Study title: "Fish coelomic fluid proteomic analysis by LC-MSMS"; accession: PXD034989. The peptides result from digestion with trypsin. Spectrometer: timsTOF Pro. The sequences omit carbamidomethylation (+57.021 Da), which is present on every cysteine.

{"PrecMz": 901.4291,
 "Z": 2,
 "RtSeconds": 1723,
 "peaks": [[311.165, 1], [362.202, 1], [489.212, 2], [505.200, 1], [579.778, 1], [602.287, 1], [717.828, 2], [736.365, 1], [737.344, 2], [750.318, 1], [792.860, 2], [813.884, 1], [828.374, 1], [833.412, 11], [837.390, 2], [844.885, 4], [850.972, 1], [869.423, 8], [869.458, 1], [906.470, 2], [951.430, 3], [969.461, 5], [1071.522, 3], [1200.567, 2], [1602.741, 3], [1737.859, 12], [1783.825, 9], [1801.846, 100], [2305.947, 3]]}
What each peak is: 311.165 b3-H2O+, 362.202 y3+, 489.212 b4+, 602.287 b5+, 736.365 y6+, 737.344 y12++, 792.860 y13-NH3++, 828.374 b14++, 833.412 y7+, 844.885 y14++, 906.470 y8-CH4SO+, 951.430 b8-H2O+, 1071.522 y9+, 1200.567 y10+, 1801.846 precursor+
Potential peptides: {"LSQCLETHPNLM[Oxidation]TNK": "almost certain, 99%"}
Modifications: oxidation on M12; Precursor error: -3.4 ppm; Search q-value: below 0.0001; From protein: Protein Z, vitamin K-dependent plasma glycoprotein a (proza, A0A8C9XU41); Neutral mass: 1800.844 Da; Order not fixed by the main ion series: S2-Q3, T7-H8, N10-M12, T13-N14